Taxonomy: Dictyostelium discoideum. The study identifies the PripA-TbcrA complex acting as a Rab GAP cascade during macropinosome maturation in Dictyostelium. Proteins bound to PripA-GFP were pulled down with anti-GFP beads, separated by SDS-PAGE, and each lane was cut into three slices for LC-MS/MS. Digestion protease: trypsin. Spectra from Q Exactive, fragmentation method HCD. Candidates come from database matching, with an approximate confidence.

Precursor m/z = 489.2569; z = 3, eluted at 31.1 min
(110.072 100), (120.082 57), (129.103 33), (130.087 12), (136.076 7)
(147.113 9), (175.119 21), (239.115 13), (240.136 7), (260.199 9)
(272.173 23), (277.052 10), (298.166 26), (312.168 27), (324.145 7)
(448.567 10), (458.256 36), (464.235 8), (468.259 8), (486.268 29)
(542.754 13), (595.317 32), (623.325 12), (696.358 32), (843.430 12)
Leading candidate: RDLTHFTHWPR [confident, 99%]
Modifications: none | Chemical formula: C67H96N22O16 | Calculated mass: 1464.7375 Da | Bond coverage: 7 of 10 | Protein match: Large ribosomal subunit protein eL8 (rpl7a, Q54ZD1) | Protein positions: 64-74 | Measured neutral mass: 1464.749 Da | Stretches of unproven order: R1-T4
Assignments: {"imm H": 110.072, "imm F": 120.082, "y1": 175.119, "int(TH)": 239.115, "y2": 272.173, "b5^2": 312.168, "int(HW)": 324.145, "y3": 458.256, "b4-H2O": 468.259, "b4": 486.268, "y4": 595.317, "b5": 623.325, "y5": 696.358, "y6": 843.430}